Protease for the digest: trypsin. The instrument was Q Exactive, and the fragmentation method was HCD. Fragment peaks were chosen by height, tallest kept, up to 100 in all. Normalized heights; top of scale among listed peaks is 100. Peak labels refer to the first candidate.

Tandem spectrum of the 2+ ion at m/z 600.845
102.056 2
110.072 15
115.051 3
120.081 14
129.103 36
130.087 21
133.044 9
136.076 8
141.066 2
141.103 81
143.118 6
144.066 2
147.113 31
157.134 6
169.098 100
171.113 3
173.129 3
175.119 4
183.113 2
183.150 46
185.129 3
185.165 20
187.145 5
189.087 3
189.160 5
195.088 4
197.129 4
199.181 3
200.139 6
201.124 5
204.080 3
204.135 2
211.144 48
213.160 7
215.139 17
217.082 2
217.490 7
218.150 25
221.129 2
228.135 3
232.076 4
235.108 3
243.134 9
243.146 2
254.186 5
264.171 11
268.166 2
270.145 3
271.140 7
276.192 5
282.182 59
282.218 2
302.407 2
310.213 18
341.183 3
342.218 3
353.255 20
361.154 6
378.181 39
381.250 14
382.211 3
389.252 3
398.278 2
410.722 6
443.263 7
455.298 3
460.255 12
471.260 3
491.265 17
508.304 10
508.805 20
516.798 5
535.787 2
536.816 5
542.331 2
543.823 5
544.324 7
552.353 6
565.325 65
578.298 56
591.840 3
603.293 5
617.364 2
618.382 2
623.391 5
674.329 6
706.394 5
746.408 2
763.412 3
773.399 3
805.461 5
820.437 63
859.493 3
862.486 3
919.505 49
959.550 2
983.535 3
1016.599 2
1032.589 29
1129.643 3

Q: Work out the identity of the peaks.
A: 129.103 y1-H2O; 130.087 y1-NH3; 133.044 imm C(cam); 141.103 a2; 147.113 y1; 169.098 b2; 183.150 int PL-CO; 185.165 int LV-CO; 200.139 y2-H2O; 201.124 y2-NH3; 204.080 int C[+57.0215]A-CO; 211.144 int PL; 213.160 int LV; 218.150 y2; 232.076 int C[+57.0215]A; 254.186 a3; 264.171 b3-H2O; 282.182 b3; 310.213 int PLV; 353.255 a4; 361.154 y3-NH3; 378.181 y3; 381.250 b4; 410.722 y6++; 443.263 int K[+114.0429]SL; 455.298 int LVK[+114.0429]; 460.255 y7++; 491.265 y4; 516.798 y8++; 542.331 int LVK[+114.0429]S; 552.353 int PLVK[+114.0429]; 565.325 y9++; 578.298 y5; 591.840 parent-H2O++; 603.293 int K[+114.0429]SLC[+57.0215]; 623.391 b5; 820.437 y6; 919.505 y7; 983.535 b8; 1032.589 y8; 1129.643 y9

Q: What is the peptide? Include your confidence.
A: APLVK[+114.0429]SLC[+57.0215]AK
Chance of being right: 0.99
Other candidates: -

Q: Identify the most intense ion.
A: m/z 169.098 is identified as b2, representing the first 2 residues (AP), charge 1+.